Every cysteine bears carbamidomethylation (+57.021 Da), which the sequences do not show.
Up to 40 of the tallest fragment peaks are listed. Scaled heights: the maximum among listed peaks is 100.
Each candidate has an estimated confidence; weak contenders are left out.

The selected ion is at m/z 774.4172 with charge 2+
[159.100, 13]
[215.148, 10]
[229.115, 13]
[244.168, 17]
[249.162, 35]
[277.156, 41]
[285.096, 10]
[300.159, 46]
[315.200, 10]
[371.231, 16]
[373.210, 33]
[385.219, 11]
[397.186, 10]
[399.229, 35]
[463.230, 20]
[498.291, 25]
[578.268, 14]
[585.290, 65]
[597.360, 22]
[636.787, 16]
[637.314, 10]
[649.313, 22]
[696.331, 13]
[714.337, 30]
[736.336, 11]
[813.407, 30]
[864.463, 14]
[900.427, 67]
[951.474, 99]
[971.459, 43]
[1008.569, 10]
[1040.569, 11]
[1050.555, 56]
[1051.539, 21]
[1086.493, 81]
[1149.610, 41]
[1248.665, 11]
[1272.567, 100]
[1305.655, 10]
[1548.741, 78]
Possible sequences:
1. LDAVVVSTDYGLAPK (confident, 99%)
Molecular formula: C70H114N16O23
Precursor error: -2.9 ppm
Intensity explained: 33%
Measured neutral mass: 1546.820 Da
Order taken from the database: L1-D2, T8-L12, P14-K15
Fragment matches:
[159.100, 13] "?"
[215.148, 10] "?"
[229.115, 13] "b2"
[244.168, 17] "y2"
[249.162, 35] "?"
[277.156, 41] "?"
[285.096, 10] "?"
[300.159, 46] "b3"
[315.200, 10] "y3"
[371.231, 16] "a4"
[373.210, 33] "?"
[385.219, 11] "?"
[397.186, 10] "?"
[399.229, 35] "b4"
[463.230, 20] "?"
[498.291, 25] "b5"
[578.268, 14] "?"
[585.290, 65] "?"
[597.360, 22] "b6"
[636.787, 16] "?"
[637.314, 10] "?"
[649.313, 22] "?"
[696.331, 13] "?"
[714.337, 30] "?"
[736.336, 11] "?"
[813.407, 30] "?"
[864.463, 14] "y8"
[900.427, 67] "?"
[951.474, 99] "y9"
[971.459, 43] "?"
[1008.569, 10] "?"
[1040.569, 11] "?"
[1050.555, 56] "y10"
[1051.539, 21] "?"
[1086.493, 81] "?"
[1149.610, 41] "y11"
[1248.665, 11] "y12"
[1272.567, 100] "?"
[1305.655, 10] "?"
[1548.741, 78] "?"

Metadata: Protease used: trypsin.